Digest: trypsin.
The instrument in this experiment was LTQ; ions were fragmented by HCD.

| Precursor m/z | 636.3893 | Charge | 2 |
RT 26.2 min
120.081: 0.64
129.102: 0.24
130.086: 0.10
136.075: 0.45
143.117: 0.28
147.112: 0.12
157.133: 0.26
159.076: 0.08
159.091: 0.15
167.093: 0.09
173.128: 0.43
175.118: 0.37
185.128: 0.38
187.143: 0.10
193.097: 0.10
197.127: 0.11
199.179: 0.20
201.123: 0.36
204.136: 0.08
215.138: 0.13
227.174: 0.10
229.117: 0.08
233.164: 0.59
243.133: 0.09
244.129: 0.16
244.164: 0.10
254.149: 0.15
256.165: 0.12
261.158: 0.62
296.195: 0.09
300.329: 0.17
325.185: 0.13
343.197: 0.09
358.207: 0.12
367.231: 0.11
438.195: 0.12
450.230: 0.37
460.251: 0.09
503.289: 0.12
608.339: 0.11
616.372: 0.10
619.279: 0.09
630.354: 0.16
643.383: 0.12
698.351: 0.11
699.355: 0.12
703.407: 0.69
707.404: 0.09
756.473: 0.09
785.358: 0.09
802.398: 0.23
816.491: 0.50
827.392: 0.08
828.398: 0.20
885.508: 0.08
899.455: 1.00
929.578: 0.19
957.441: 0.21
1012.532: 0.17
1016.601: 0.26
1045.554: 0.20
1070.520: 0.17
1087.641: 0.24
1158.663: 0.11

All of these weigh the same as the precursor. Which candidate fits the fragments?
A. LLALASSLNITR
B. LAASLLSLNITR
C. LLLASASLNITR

LAASLLSLNITR, listed as B.

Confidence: firm, 99%
Fragment matches:
157.133	a2
175.118	y1
185.128	b2
256.165	b3
325.185	b4-H2O
343.197	b4
503.289	y4
616.372	y5
703.407	y6
816.491	y7
929.578	y8
1016.601	y9
1087.641	y10
1158.663	y11